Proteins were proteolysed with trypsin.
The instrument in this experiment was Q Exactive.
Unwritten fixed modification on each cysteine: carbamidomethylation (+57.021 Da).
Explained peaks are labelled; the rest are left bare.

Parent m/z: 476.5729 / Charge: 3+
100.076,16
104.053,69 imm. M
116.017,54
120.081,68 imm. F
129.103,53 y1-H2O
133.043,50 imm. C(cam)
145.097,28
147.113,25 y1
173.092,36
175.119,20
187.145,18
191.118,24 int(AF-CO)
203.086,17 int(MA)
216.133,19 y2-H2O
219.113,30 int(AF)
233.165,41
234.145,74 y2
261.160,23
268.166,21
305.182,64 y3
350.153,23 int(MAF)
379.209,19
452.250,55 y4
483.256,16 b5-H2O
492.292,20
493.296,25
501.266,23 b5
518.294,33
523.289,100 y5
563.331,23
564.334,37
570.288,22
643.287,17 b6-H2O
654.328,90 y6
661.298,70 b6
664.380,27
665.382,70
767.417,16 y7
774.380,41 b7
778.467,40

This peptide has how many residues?
13 amino acid residues.

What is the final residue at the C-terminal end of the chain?
The residue is lysine (K).

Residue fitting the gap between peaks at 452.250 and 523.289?
The two peaks differ by 71.039; this matches alanine (A), residue mass 71.037.

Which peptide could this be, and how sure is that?
KLDGSCLMAFASK
Certainty: 99%
Other candidates: none
Likely interfering peptide: ATLTALGFR [z=2] - b2 at 173.092, y1 at 175.119, y3 at 379.209, y4 at 492.292, y5 at 563.331, y6 at 664.380